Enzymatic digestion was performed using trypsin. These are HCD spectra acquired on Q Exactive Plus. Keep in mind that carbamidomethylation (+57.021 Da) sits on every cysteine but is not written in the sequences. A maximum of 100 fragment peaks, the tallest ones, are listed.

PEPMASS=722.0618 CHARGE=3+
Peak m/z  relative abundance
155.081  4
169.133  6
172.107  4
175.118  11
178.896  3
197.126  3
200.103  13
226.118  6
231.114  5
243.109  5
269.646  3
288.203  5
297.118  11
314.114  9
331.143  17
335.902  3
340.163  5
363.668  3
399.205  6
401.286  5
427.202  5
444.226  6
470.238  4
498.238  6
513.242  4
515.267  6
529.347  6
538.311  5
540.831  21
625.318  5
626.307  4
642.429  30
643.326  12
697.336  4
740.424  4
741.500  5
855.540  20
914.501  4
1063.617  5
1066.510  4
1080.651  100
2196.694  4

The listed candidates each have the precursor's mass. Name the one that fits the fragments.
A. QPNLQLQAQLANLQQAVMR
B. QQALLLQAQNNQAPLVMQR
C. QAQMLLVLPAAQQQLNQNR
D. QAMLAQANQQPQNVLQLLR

The answer is D, QAMLAQANQQPQNVLQLLR. Matched ions (b and y): 3 for A, 1 for B, 2 for C and 14 for D.

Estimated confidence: 0.99
Matched peaks: 175.118 is y1, 288.203 is y2, 401.286 is y3, 529.347 is y4, 642.429 is y5, 741.500 is y6, 855.540 is y7, 1080.651 is y9, 540.831 is y9 2+, 200.103 is b2, 331.143 is b3, 444.226 is b4, 515.267 is b5, 643.326 is b6, 1063.617 is y9-NH3, 314.114 is b3-NH3, 427.202 is b4-NH3, 498.238 is b5-NH3, 625.318 is b6-H2O, 697.336 is b7-NH3, 1066.510 is b10-H2O, 172.107 is a2, 226.118 is internal QP, 243.109 is internal NQ, 340.163 is internal PQN